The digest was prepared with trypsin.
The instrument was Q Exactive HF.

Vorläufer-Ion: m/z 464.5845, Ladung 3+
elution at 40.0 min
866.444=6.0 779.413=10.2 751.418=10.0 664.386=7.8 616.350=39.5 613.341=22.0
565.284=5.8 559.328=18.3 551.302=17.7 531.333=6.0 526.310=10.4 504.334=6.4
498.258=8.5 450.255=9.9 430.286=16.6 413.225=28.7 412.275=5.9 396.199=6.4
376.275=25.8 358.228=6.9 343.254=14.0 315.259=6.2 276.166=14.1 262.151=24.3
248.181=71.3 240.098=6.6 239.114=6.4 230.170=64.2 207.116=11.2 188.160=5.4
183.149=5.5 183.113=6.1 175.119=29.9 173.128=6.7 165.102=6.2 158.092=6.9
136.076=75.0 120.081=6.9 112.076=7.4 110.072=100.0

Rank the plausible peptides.
[+229.1629]-LSEGYSIHTR
Assignment confidence: 99%

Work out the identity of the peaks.
m/z 110.072: immonium H
m/z 136.076: immonium Y
m/z 158.092: y1-NH3
m/z 175.119: y1
m/z 207.116: y3++
m/z 230.170: intact tag
m/z 239.114: internal HT
m/z 276.166: y2
m/z 315.259: a1
m/z 343.254: b1
m/z 396.199: y3-NH3
m/z 412.275: b2-H2O
m/z 413.225: y3
m/z 430.286: b2
m/z 526.310: y4
m/z 531.333: a3
m/z 559.328: b3
m/z 613.341: y5
m/z 616.350: b4
m/z 751.418: a5
m/z 779.413: b5
m/z 866.444: b6

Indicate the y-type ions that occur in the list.
y1, y2, y3, y4 and y5.

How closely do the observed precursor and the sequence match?
Theoretical m/z = 464.5875, thus error = -6.5 ppm.

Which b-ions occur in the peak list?
b1, b2, b3, b4, b5 and b6.

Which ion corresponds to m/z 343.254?
m/z 343.254 is due to b1, that is, the first residue (L), charge 1+.